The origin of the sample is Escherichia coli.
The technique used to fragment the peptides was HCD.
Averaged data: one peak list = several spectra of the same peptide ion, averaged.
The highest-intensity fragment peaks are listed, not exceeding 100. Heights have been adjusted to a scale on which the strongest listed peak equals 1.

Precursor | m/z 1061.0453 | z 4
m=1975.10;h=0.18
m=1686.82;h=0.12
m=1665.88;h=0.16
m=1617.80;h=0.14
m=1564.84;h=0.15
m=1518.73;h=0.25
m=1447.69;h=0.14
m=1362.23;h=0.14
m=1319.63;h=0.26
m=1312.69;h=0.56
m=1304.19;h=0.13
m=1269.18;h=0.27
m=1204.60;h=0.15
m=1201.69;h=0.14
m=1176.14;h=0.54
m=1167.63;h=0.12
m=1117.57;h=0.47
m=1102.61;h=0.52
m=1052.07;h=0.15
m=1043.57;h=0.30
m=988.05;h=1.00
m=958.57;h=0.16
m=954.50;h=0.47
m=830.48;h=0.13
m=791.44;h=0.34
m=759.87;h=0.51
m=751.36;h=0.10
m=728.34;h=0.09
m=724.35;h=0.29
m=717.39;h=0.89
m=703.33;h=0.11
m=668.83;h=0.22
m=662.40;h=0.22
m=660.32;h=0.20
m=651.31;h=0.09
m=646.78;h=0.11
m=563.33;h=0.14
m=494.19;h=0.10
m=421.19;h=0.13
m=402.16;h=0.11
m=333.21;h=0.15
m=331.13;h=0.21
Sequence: LIAQHVEYYSDQAVSWFTQPVLTTFDKDKIPTWSVK, probability 99%
Mods: none
Molecular formula: C199H294N46O57
Calculated monoisotopic mass: 4240.1521 Da
Bonds covered: 22 of 35
Protein: Lipopolysaccharide export system protein LptC (lptC, P0ADV9)
Position in protein: 62-97
Species: Escherichia coli
Residues whose order the peaks leave open: L1-H5, P20-L22, T24-D26, K27-D28, P31-W33, S34-K36
Ion assignments: 331.13 int SDQ | 333.21 y(3) | 402.16 int SDQA | 421.19 int SWF | 494.19 int YSDQ | 563.33 b(5) | 651.31 b(11)-H2O++ | 660.32 b(11)++ | 662.40 b(6) | 717.39 y(6) | 724.35 b(12)++ | 759.87 b(13)++ | 791.44 b(7) | 830.48 y(7) | 954.50 b(8) | 958.57 y(8) | 988.05 y(17)++ | 1043.57 y(18)-NH3++ | 1052.07 y(18)++ | 1102.61 y(19)++ | 1117.57 b(9) | 1167.63 y(20)-NH3++ | 1176.14 y(20)++ | 1201.69 y(10) | 1204.60 b(10) | 1269.18 y(21)++ | 1304.19 y(22)-NH3++ | 1312.69 y(22)++ | 1319.63 b(11) | 1362.23 y(23)++ | 1447.69 b(12) | 1518.73 b(13) | 1564.84 y(13) | 1617.80 b(14) | 1665.88 y(14) | 1686.82 b(15)-H2O | 1975.10 y(17)